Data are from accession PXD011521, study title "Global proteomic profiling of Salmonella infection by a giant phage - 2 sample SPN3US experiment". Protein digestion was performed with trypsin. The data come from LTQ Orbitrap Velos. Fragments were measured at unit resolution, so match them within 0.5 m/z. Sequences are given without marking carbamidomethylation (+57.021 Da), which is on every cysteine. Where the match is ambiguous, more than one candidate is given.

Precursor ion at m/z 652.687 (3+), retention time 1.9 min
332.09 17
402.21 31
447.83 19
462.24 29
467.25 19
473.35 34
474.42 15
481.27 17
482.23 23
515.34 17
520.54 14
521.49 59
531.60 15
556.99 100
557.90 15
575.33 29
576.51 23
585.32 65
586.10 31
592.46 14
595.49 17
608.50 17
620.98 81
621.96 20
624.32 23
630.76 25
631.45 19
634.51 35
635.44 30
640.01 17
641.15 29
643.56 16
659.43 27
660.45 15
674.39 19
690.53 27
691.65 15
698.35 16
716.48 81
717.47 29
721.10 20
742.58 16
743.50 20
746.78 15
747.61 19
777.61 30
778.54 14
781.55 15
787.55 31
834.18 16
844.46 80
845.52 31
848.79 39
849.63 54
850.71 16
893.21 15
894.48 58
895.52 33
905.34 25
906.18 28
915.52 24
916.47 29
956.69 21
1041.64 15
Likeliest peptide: (+26.02)-IVNELEGIFAGAGWNVIK
Confidence in the match: 0.80
Alternative assignments: something unlisted (prob. 0.20)
Fragment assignments: 473.35 -> y4, 482.23 -> b4, 521.49 -> b9++, 556.99 -> b10++, 585.32 -> b11++, 620.98 -> b12++, 659.43 -> y5, 660.45 -> y5 iso1, 716.48 -> y6, 717.47 -> y6 iso1, 742.58 -> b14++, 787.55 -> y7, 844.46 -> y8, 845.52 -> y8 iso1, 848.79 -> b16++, 894.48 -> b8, 895.52 -> b8 iso1, 915.52 -> y9, 1041.64 -> b9